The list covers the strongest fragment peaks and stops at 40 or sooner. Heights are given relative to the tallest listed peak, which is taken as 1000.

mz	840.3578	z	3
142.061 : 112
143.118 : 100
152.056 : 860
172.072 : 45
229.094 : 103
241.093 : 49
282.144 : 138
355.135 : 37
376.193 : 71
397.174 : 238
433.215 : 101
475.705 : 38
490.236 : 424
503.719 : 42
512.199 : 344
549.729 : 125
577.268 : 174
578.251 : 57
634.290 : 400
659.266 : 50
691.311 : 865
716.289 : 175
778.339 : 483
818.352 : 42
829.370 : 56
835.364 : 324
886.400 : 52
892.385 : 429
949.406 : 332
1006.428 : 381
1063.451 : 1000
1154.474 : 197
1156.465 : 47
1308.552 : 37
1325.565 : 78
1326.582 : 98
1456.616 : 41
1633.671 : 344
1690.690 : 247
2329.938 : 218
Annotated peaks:
y4+: 376.193
y5+: 433.215
y6+: 490.236
y7+: 577.268
y8+: 634.290
y9+: 691.311
y10+: 778.339
y11+: 835.364
y12+: 892.385
y13+: 949.406
y14+: 1006.428
y14++: 503.719
y15+: 1063.451
y23+: 1633.671
y24+: 1690.690
b8+: 829.370
b9+: 886.400
b16+: 1325.565
b17+: 1456.616
a2+: 143.118
int(GGG): 172.072
int(GGGG): 229.094
int(PPS): 282.144
int(PPSN[Deamidated]): 397.174
int(PPSN[Deamidated]D): 512.199
int(PPSN[Deamidated]DF): 659.266
Likeliest peptide: GLPPSN[Deamidated]DFGPGGGGGGMGGGGGSGGSGGGSGR
Conf.: fairly high
Modified residues: deamidation on N6 | Mass error: -0.5 ppm | Matched intensity: 77% | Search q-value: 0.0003 | Source protein: C3H1-type domain-containing protein (CELE_Y53G8AR.9, Q9N3F7) | Protein's organism: Caenorhabditis elegans | Residues the ladder does not order: G1-F8, P10-G16, G29-R32

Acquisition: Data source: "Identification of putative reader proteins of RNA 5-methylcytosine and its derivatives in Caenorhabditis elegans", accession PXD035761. Organism(s): Caenorhabditis elegans. Peptides were produced with trypsin as the protease. The mass spectrometer used for acquisition was Q Exactive. Peaks come from MaxQuant's processed lists, in which most multiply charged fragments are given as 1+.